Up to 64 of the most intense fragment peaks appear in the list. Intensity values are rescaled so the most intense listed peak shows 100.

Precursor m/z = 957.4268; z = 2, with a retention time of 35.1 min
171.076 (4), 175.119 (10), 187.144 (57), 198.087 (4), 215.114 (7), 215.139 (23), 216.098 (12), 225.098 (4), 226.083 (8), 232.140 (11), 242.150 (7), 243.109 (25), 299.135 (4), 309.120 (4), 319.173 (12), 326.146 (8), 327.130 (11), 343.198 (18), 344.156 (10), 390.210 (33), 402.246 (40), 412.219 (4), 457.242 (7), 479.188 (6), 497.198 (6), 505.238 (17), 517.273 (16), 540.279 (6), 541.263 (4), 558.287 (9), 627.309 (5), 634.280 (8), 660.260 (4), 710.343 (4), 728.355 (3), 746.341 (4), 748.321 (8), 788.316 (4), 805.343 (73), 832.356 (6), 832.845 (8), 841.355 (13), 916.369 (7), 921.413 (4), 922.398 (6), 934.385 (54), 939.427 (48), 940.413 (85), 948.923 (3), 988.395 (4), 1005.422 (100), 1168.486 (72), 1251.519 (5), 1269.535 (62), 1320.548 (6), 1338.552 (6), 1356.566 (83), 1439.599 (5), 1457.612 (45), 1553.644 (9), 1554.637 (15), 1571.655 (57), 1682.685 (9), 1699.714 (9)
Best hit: TLQNTSTYAEGNEDASGR
Reliability: 0.99
Modifications: none; Share of listed intensity explained: 76%; Backbone bonds with an ion: 16 of 17; Stretches of unproven order: T1-L2
Peak identities:
175.119 → y1
232.140 → y2
319.173 → y3
390.210 → y4
505.238 → y5
634.280 → y6
748.321 → y7
805.343 → y8
934.385 → y9
1005.422 → y10
1168.486 → y11
1269.535 → y12
1356.566 → y13
1457.612 → y14
1571.655 → y15
1699.714 → y16
215.139 → b2
343.198 → b3
457.242 → b4
558.287 → b5
215.114 → y2-NH3
788.316 → y8-NH3
916.369 → y9-H2O
988.395 → y10-NH3
1251.519 → y12-H2O
1338.552 → y13-H2O
1439.599 → y14-H2O
1553.644 → y15-H2O
1554.637 → y15-NH3
841.355 → y16-H2O++
540.279 → b5-H2O
541.263 → b5-NH3
627.309 → b6-H2O
728.355 → b7-H2O
187.144 → a2
198.087 → internal NT-H2O
216.098 → internal NT
242.150 → internal LQ
243.109 → internal QN
326.146 → internal QNT-H2O
344.156 → internal QNT

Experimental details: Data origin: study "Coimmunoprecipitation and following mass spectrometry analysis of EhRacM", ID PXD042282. Sample: Entamoeba histolytica HM-1:IMSS. Sample conditions: strain: HM-1:IMSS; material: trophozoites; genotype: empty vector (pEhEx-HA mock); treatment: DSP crosslinking; medium: BIS medium; extract: anti-HA co-immunoprecipitation eluate. Proteolysis: trypsin. Acquisition was done on Orbitrap Fusion Lumos.